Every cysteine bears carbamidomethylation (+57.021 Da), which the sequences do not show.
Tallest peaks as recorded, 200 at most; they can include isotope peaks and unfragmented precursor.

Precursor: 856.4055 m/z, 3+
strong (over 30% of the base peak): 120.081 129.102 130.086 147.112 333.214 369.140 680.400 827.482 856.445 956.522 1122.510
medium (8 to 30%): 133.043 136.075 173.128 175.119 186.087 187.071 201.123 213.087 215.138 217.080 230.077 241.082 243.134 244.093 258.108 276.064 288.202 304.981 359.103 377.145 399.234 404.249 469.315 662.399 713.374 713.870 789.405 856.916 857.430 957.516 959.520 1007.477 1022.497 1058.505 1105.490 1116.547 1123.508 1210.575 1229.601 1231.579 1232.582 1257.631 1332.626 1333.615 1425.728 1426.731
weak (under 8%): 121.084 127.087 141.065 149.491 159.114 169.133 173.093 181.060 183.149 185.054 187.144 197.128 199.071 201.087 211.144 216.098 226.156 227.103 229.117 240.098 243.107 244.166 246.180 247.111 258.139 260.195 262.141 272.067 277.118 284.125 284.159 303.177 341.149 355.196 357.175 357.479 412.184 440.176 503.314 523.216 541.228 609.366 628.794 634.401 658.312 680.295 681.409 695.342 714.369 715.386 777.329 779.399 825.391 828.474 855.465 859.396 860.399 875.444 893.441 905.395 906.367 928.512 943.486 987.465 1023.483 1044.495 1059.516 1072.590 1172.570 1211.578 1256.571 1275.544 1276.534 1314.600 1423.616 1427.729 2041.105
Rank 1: EIRPLAFECDTLDNNEM[+15.9949]VASVK (confidence 99%)
Chemical formula: C108H175N29O39S2 | Explained intensity: 50% | Cleavages seen: 18 of 21 | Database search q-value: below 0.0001 | Protein: Sperm acrosome membrane-associated protein 1 (Spaca1, Q9DA48) | Protein positions: 185-206 | Organism: Mus musculus | Precursor neutral mass: 2566.195 Da | Order taken from the database: E1-I2, P4-L5, E16-M17
Ions assigned:
ion	m/z
y1 +K	147.112
y2 +V	246.180
y3 +S	333.214
y4 +A	404.249
y5 +V	503.314
y7 +EM[+15.9949]	779.399
y8 +N	893.441
y9 +N	1007.477
y10 +D	1122.510
b2 +EI	243.134
b3 +R	399.234
b5 +PL	609.366
b6 +A	680.400
b7 +F	827.482
b8 +E	956.522
b9 +C	1116.547
b10 +D	1231.579
b11 +T	1332.626
y1-H2O	129.102
y1-NH3	130.086
y8-H2O	875.444
y9-CH4SO	943.486
y10-CH4SO	1058.505
y10-NH3	1105.490
y21-H2O++	1210.575
b6-H2O	662.399
b11-H2O	1314.600
b11-NH3++	658.312
a2	215.138
int. PL-CO	183.149
int. DT-H2O	199.071
int. LD-CO	201.123
int. PL	211.144
int. NE-CO	216.098
int. DT	217.080
int. LD	229.117
int. DN	230.077
int. NE	244.093
int. M[+15.9949]V	247.111
int. CD	276.064
int. FE	277.118
Imm-F	120.081
Imm-C(cam)	133.043
Imm-F M+1	121.084
b6 M+1	681.409
y10-CH4SO M+1	1059.516
y10 M+1	1123.508
b10 M+1	1232.582

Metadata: Sample source (organism): Mus musculus. Conditions of this sample: material: male germ cells; time: round spermatids; fraction: fraction 1. enzyme=trypsin. MS/MS on Q Exactive HF, fragmentation by HCD.